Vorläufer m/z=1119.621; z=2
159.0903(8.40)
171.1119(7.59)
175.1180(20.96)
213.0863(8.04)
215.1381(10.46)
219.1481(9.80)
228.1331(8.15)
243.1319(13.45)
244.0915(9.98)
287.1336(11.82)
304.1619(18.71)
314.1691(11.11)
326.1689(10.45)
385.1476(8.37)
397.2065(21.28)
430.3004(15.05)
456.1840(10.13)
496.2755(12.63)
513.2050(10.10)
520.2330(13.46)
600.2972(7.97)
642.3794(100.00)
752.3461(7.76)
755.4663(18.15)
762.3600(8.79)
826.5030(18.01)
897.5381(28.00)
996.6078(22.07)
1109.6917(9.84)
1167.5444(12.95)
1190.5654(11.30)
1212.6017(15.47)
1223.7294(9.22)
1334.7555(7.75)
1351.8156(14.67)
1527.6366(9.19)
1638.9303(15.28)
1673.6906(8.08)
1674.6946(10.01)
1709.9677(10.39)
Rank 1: LEASQASTVQNLVAAIPDLAVK
Certainty: 99%
Next best: none in contention
Mods: none; Formula: C98H168N26O33; Bond coverage: 12 of 21; Protein match: Uncharacterized protein (PTTT1_LOCUS49357, A0A8J9XCC0); Position in protein: 54-75; Order not shown by the fragments: L1-E2, S4-Q5, S7-Q10, P17-D18, L19-K22
Interpreted peaks: 642.3794 is y6 | 897.5381 is y9 | 996.6078 is y10 | 397.2065 is int AIPD | 755.4663 is y7 | 826.5030 is y8 | 1638.9303 is y16 | 430.3004 is y4 | 243.1319 is b2 | 496.2755 is int PDLAV | 287.1336 is int ASQ | 314.1691 is b3 | 215.1381 is a2 | 326.1689 is int IPD | 1709.9677 is y17 | 1109.6917 is y11 | 1223.7294 is y12 | 228.1331 is int VQ | 213.0863 is int PD | 600.2972 is b6 | 1334.7555 is y13-NH3 | 171.1119 is int VA

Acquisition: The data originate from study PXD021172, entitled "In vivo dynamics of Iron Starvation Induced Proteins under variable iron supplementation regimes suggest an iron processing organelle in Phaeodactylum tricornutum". Sample: Phaeodactylum tricornutum. Recorded for this sample: material: cells. Digestion enzyme: trypsin. Data were collected on Q Exactive Plus.